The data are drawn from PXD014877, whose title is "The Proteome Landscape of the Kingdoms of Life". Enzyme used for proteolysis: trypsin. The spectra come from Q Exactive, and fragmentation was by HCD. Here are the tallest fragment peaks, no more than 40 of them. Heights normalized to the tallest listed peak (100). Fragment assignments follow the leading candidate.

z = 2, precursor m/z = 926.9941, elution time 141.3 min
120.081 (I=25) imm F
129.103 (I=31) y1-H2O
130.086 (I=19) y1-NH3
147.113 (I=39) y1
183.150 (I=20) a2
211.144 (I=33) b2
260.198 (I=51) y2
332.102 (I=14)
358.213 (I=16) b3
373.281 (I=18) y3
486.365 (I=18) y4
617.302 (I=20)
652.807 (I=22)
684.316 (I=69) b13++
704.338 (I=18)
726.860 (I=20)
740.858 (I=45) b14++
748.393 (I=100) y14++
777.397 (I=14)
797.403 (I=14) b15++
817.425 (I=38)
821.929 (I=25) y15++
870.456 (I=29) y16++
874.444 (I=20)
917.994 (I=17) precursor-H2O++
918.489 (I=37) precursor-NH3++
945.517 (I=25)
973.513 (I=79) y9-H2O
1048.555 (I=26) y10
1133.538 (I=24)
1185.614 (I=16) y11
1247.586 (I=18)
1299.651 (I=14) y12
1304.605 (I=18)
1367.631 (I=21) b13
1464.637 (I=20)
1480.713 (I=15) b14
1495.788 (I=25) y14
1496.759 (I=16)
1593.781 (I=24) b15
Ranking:
1. LPFPVNHGTSSDDLLLK | confident, 99%
Molecular formula: C84H133N21O26 | Calculated monoisotopic mass: 1851.9731 Da | Precursor mass error: +0.3 ppm | Bonds covered: 10 of 16 | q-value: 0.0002 | Neutral mass: 1851.974 Da | Order not fixed by the main ion series: P4-V5, G8-D13